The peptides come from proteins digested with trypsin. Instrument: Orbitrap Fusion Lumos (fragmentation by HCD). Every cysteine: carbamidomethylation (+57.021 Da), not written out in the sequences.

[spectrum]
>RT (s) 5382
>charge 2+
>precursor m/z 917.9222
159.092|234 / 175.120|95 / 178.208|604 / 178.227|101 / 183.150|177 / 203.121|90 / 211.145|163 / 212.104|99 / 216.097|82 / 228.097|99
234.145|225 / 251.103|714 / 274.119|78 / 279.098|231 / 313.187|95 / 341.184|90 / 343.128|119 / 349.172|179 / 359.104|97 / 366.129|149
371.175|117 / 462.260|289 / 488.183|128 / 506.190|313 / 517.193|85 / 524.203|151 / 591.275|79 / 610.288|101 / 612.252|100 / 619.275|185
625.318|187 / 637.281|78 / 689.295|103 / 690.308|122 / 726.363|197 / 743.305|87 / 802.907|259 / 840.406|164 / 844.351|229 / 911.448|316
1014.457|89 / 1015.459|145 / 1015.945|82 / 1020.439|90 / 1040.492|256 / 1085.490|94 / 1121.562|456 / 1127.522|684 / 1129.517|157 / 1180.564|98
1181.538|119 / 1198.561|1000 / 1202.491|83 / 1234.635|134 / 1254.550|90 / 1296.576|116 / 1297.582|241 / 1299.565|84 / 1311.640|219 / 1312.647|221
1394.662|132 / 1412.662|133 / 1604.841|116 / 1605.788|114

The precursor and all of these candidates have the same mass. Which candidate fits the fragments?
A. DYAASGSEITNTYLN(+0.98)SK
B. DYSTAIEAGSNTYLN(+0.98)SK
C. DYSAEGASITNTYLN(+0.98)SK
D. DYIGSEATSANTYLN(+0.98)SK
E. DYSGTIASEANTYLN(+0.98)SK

DYSGTIASEANTYLN(+0.98)SK, candidate E. A count of matched b and y ions gives 7 for A, 8 for B, 8 for C, 8 for D and 15 for E.

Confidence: confident
Fragment annotation: 234.145 is y2, 349.172 is y3, 462.260 is y4, 625.318 is y5, 726.363 is y6, 840.406 is y7, 911.448 is y8, 1040.492 is y9, 1127.522 is y10, 1198.561 is y11, 1311.640 is y12, 279.098 is b2, 366.129 is b3, 524.203 is b5, 637.281 is b6, 1180.564 is y11-H2O, 1181.538 is y11-NH3, 591.275 is y11-NH3^2, 506.190 is b5-H2O, 619.275 is b6-H2O, 690.308 is b7-H2O, 251.103 is a2, 216.097 is int NT, 1312.647 is y12+i